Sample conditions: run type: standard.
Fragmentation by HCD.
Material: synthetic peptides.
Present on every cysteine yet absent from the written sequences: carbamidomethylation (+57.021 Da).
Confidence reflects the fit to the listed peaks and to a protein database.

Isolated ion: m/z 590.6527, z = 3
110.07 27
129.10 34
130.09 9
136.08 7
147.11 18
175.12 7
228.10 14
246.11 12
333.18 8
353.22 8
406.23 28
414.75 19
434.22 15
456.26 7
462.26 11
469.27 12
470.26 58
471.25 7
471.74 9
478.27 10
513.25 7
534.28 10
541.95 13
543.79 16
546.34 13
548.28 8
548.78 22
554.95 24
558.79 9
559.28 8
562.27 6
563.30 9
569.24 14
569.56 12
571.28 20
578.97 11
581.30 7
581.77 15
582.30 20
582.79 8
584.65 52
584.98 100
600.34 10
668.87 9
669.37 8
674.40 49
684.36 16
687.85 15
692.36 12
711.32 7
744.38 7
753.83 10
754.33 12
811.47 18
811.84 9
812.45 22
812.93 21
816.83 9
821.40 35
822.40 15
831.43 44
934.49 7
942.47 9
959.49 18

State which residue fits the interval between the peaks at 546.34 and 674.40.
A gap of 128.06 fits glutamine (Q), residue mass 128.06.

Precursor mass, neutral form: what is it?
From (m/z − 1.00728) × 3 we get 1768.936 Da.

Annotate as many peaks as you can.
584.98 -> prec-NH3 3+ | 470.26 -> b7 2+ | 584.65 -> prec-H2O 3+ | 674.40 -> b5 | 831.43 -> y7 | 129.10 -> y1-H2O | 406.23 -> b6 2+ | 110.07 -> immonium H | 548.78 -> y9 2+ | 571.28 -> y5 | 959.49 -> y8 | 147.11 -> y1 | 811.47 -> b6 | 543.79 -> b8 2+ | 684.36 -> y6 | 434.22 -> y4 | 546.34 -> b4 | 600.34 -> b9 2+ | 471.74 -> y8-NH3 2+ | 668.87 -> b10 2+ | 942.47 -> y8-NH3 | 130.09 -> y1-NH3 | 333.18 -> y3 | 471.25 -> y8-H2O 2+ | 136.08 -> immonium Y

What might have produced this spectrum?
1) RYLLQHQFIHTGEK - firm